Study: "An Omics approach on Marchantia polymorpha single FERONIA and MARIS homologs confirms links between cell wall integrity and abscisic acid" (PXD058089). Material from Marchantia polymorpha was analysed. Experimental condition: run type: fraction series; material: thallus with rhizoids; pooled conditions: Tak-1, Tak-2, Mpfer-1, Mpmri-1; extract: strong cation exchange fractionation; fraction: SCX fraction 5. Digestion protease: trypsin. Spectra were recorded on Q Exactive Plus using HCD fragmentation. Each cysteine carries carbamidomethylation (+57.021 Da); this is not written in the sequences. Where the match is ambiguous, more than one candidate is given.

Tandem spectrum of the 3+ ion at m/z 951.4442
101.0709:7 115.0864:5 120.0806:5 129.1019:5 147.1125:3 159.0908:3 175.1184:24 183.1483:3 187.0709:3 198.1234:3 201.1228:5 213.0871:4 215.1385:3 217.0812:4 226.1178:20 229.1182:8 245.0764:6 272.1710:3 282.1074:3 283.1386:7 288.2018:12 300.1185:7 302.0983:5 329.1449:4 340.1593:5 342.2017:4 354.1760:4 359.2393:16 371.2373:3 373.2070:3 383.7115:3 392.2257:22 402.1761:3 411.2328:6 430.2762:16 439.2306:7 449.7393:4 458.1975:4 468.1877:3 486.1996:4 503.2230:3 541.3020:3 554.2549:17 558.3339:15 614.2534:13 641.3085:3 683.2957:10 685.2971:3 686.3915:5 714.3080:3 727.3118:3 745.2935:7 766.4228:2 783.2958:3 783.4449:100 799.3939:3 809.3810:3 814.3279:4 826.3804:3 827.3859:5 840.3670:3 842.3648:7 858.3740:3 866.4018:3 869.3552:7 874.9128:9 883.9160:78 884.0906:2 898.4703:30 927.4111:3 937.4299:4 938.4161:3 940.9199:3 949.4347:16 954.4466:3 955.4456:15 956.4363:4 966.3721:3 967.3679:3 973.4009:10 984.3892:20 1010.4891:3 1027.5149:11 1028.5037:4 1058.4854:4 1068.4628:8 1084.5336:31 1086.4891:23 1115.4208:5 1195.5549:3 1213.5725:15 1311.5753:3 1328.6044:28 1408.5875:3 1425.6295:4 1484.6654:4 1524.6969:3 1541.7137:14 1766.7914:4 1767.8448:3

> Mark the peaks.
101.0709 is imm(Q); 159.0908 is imm(W); 175.1184 is y1; 187.0709 is int(EG); 198.1234 is int(PQ-28); 201.1228 is a2; 213.0871 is int(PD); 217.0812 is int(DE-28); 226.1178 is int(PQ); 229.1182 is b2; 245.0764 is int(DE); 282.1074 is int(PDS-18); 283.1386 is int(PQG); 288.2018 is y2; 300.1185 is int(PDS); 302.0983 is int(DEG); 329.1449 is int(GGVD); 340.1593 is int(PQGG); 342.2017 is b3; 354.1760 is int(PQQ); 359.2393 is y3; 383.7115 is y7-17(2+); 392.2257 is y7(2+); 402.1761 is int(SWQ); 430.2762 is y4; 439.2306 is int(PQGGV); 449.7393 is y8(2+); 486.1996 is int(PDSW); 541.3020 is y5-17; 554.2549 is int(PQGGVD); 558.3339 is y5; 614.2534 is int(PDSWQ); 641.3085 is b6; 686.3915 is y6; 745.2935 is int(PDSWQM); 766.4228 is y7-17; 783.4449 is y7; 799.3939 is a7; 809.3810 is b7-18; 826.3804 is y16-18(2+); 827.3859 is b7; 874.9128 is y17-18(2+); 883.9160 is y17(2+); 898.4703 is y8; 937.4299 is b8-18; 938.4161 is b8-17; 940.9199 is y18-17(2+); 949.4347 is y18(2+); 955.4456 is b8; 1010.4891 is y9-17; 1027.5149 is y9; 1084.5336 is y10; 1086.4891 is b9; 1213.5725 is y11; 1311.5753 is y12-17; 1328.6044 is y12; 1425.6295 is b13; 1524.6969 is b14; 1541.7137 is y15

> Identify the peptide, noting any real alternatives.
1) LDLPDSWQMPQGGVDEGEDPQQAAIR - very high, 99%

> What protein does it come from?
Nudix hydrolase domain-containing protein (AXG93_4003s1270, A0A176WBJ9), residues 151 to 176.

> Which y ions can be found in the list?
y1, y2, y3, y4, y5, y6, y7, y8, y9, y10, y11, y12, y15, y17 and y18.

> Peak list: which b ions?
b2, b3, b6, b7, b8, b9, b13 and b14.

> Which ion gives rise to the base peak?
m/z 783.4449 represents y7, namely the last 7 residues (PQQAAIR), charge 1+.